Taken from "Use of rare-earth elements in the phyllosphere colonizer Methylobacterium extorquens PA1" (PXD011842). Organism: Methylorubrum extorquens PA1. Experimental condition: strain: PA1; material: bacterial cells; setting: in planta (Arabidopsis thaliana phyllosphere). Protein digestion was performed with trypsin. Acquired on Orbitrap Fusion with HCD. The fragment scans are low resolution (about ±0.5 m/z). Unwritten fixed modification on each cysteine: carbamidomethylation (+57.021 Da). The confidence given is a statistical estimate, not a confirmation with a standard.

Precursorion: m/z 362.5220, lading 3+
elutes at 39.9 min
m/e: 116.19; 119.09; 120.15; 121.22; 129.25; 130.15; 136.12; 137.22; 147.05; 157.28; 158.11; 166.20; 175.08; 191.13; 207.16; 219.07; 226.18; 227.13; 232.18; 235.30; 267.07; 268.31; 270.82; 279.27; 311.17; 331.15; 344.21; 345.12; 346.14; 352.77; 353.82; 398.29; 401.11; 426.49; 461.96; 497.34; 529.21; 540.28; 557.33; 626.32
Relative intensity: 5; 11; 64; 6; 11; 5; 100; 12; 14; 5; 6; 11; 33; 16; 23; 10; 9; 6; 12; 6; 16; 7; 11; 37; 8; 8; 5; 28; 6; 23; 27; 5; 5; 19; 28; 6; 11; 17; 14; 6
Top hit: YAFFPERR (0.99)
Modifications: none; Chemical formula: C52H72N14O12; Precursor mass error: -1.1 ppm; Matched intensity: 59%; Bonds covered: 7 of 7; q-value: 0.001; Neutral mass: 1084.544 Da
Ions assigned: {"imm(F)": 120.15, "imm(Y)": 136.12, "y1-NH3": 158.11, "y2²⁺": 166.20, "y1": 175.08, "a2": 207.16, "y4²⁺": 279.27, "y2": 331.15, "y5²⁺": 352.77, "y6²⁺": 426.49, "y7²⁺": 461.96, "b4": 529.21, "y4": 557.33, "b5": 626.32}